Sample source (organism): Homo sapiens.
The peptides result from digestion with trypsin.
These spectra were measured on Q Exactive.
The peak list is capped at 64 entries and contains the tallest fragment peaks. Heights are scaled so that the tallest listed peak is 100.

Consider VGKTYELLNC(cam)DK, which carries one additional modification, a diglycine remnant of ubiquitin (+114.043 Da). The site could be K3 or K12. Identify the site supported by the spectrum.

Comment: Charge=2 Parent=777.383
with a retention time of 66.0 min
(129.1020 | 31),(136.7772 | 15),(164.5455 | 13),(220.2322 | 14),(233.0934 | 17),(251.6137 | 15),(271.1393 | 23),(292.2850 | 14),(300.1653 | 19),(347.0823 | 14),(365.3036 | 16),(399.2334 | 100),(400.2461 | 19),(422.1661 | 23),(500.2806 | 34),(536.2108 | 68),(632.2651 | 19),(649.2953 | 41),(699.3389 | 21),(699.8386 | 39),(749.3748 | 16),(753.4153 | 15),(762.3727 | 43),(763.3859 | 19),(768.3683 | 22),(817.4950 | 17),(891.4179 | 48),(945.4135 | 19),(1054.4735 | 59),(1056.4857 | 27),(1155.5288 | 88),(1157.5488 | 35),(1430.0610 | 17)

It is K3, and not K12, that fits b3 at 399.2334, y8 at 1054.4735 and y9 at 1155.5288. The position is K3, as in VGK(gg)TYELLNC(cam)DK.

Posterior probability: 99%
Assignments: 129.1020 = a2 | 300.1653 = GK(gg) internal | 399.2334 = b3 | 422.1661 = y3 | 500.2806 = b4 | 536.2108 = y4 | 632.2651 = y5-NH3 | 649.2953 = y5 | 699.3389 = y10²⁺ | 762.3727 = y6 | 768.3683 = precursor-H2O²⁺ | 891.4179 = y7 | 1054.4735 = y8 | 1155.5288 = y9